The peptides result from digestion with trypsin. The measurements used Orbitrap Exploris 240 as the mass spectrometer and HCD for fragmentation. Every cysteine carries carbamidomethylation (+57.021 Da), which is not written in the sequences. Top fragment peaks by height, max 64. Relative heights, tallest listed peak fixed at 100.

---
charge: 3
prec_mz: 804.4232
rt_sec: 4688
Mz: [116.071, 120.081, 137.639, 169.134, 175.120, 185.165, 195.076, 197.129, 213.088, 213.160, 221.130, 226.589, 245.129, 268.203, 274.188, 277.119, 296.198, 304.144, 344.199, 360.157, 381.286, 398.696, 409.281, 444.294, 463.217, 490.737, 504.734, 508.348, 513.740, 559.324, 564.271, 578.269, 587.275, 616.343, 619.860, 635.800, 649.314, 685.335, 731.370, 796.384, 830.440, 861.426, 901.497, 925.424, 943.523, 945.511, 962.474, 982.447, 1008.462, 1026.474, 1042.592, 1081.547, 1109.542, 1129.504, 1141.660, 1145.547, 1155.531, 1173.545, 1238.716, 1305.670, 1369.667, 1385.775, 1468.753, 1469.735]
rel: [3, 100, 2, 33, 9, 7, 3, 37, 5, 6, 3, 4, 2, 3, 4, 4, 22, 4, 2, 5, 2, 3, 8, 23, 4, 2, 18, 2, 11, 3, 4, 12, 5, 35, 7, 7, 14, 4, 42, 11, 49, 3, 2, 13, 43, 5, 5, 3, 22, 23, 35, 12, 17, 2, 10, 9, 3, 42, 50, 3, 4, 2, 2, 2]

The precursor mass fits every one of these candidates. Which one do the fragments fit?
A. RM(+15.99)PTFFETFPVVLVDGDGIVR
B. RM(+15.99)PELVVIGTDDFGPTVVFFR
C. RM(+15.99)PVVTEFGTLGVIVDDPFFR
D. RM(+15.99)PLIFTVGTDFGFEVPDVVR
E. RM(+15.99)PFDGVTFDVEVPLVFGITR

A
The counts of b and y ions that match are 26 for A, 2 for B, 2 for C, 4 for D and 2 for E.

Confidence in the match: 99%
Explained peaks: [(120.081, "imm(F)"), (169.134, "int PV-28"), (175.120, "y1"), (185.165, "int VL-28"), (197.129, "int PV"), (213.160, "int VL"), (245.129, "int FP"), (274.188, "y2"), (277.119, "int FE"), (296.198, "int PVV"), (304.144, "b2"), (344.199, "int FPV"), (398.696, "b6(2+)"), (409.281, "int PVVL"), (444.294, "y4"), (463.217, "b7(2+)"), (504.734, "b8-18(2+)"), (508.348, "int PVVLV"), (513.740, "b8(2+)"), (559.324, "y5"), (578.269, "b9-18(2+)"), (587.275, "b9(2+)"), (616.343, "y6"), (619.860, "y12(2+)"), (635.800, "b10(2+)"), (649.314, "b5"), (685.335, "b11(2+)"), (731.370, "y7"), (796.384, "b6"), (830.440, "y8"), (861.426, "b7-64"), (925.424, "b7"), (943.523, "y9"), (962.474, "b8-64"), (1008.462, "b8-18"), (1026.474, "b8"), (1042.592, "y10"), (1109.542, "b9-64"), (1141.660, "y11"), (1145.547, "a9"), (1155.531, "b9-18"), (1173.545, "b9"), (1238.716, "y12"), (1305.670, "b11-64"), (1369.667, "b11"), (1385.775, "y13")]